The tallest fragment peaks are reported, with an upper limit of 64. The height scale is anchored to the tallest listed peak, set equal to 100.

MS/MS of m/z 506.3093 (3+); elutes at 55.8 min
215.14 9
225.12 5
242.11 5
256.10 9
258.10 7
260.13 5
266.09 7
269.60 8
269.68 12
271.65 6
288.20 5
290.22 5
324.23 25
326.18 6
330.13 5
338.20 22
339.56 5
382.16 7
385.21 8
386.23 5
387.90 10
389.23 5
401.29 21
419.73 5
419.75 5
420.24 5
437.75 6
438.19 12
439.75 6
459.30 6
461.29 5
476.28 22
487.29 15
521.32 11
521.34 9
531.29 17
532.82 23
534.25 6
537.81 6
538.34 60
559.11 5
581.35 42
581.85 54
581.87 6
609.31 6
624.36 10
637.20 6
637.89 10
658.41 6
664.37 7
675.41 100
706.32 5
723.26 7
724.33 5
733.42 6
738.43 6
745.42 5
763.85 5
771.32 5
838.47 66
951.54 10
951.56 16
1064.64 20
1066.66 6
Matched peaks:
215.14 → a_2
225.12 → b_2-18
269.68 → y_4^2
288.20 → y_2
324.23 → internal LLP
338.20 → y_5^2
387.90 → y_9^3
401.29 → y_3
419.73 → y_6^2
438.19 → internal YHH
476.28 → y_7^2
487.29 → internal PLIY
521.32 → y_4-17
532.82 → y_8^2
538.34 → y_4
581.35 → y_9^2
581.85 → y_9^2 iso1
637.89 → y_10^2
675.41 → y_5
838.47 → y_6
951.56 → y_7
1064.64 → y_8
Proposed sequence: ELLPLIYHHLLR
Assignment confidence: 99%
Next best: none in contention
Formula: C73H117N19O16; Theoretical neutral mass: 1515.8926 Da; Precursor error: +8.9 ppm; Bond coverage: 9 of 11; Source protein: Treacle protein (TCOF1, Q13428); Protein positions: 9-20; Protein's organism: Homo sapiens; Measured neutral mass: 1515.906 Da

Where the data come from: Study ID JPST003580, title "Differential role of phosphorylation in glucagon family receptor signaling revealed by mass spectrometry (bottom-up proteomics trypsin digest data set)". The material is from Homo sapiens. Recorded for this sample: strain: FreeStyle 293-F; material: cells; treatment: vehicle (DMSO); time: 10 min. Proteolytic enzyme: trypsin.